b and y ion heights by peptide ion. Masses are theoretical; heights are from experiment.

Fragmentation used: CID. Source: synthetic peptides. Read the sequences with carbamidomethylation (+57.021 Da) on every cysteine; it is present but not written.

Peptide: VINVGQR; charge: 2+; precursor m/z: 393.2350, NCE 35
	{175.119, 20} y1+
	{213.160, 300} b2+
	{287.159, 20} y5++
	{303.178, 20} y2+
	{327.203, 120} b3+
	{343.701, 30} y6++
	{360.199, 250} y3+
	{426.271, 110} b4+
	{459.267, 130} y4+
	{483.293, 10} b5+
	{573.310, 999} y5+
	{611.351, 20} b6+
	{686.394, 20} y6+

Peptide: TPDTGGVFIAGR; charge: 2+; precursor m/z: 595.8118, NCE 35
	{175.119, 17} y1+
	{199.108, 52} b2+
	{232.140, 52} y2+
	{303.178, 258} y3+
	{314.135, 172} b3+
	{415.182, 190} b4+
	{416.262, 258} y4+
	{472.204, 69} b5+
	{496.762, 69} y10++
	{529.225, 293} b6+
	{545.288, 999} y11++
	{563.330, 930} y5+
	{628.294, 155} b7+
	{662.398, 155} y6+
	{719.420, 362} y7+
	{775.362, 121} b8+
	{776.441, 947} y8+
	{877.489, 344} y9+
	{888.446, 103} b9+
	{959.483, 52} b10+
	{992.516, 431} y10+

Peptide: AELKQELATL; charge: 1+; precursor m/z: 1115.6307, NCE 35
	{442.266, 60} b4+
	{570.325, 340} b5+
	{674.372, 40} y6+
	{699.367, 210} b6+
	{802.467, 80} y7+
	{812.451, 539} b7+
	{883.488, 999} b8+
	{915.551, 280} y8+
	{984.536, 899} b9+

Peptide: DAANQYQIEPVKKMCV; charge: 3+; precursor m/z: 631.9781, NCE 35
	{187.071, 50} b2+
	{258.108, 70} b3+
	{372.151, 50} b4+
	{431.238, 110} y7++
	{495.759, 170} y8++
	{500.210, 80} b5+
	{552.301, 90} y9++
	{616.331, 230} y10++
	{663.273, 20} b6+
	{665.347, 10} y5+
	{697.862, 639} y11++
	{761.891, 390} y12++
	{791.332, 10} b7+
	{818.913, 999} y13++
	{854.431, 899} y14++
	{861.469, 20} y7+
	{888.924, 20} b15++
	{904.416, 20} b8+
	{1033.458, 10} b9+

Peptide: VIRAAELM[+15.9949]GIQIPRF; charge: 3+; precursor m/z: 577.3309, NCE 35
	{322.187, 100} y2+
	{330.695, 70} y5++
	{369.261, 40} b3+
	{377.235, 10} b7++
	{387.237, 40} y6++
	{415.748, 50} y7++
	{419.240, 659} y3+
	{450.752, 320} b8++
	{479.263, 340} b9++
	{489.266, 110} y8++
	{511.335, 40} b5+
	{532.324, 320} y4+
	{535.805, 579} b10++
	{545.807, 130} y9++
	{599.834, 300} b11++
	{610.329, 30} y10++
	{640.378, 80} b6+
	{656.376, 470} b12++
	{660.383, 999} y5+
	{681.366, 20} y12++
	{704.903, 40} b13++
	{753.462, 110} b7+
	{759.417, 30} y13++
	{773.467, 50} y6+
	{782.953, 60} b14++
	{830.488, 270} y7+
	{900.497, 100} b8+
	{957.519, 190} b9+
	{977.524, 20} y8+
	{1070.603, 60} b10+
	{1198.661, 10} b11+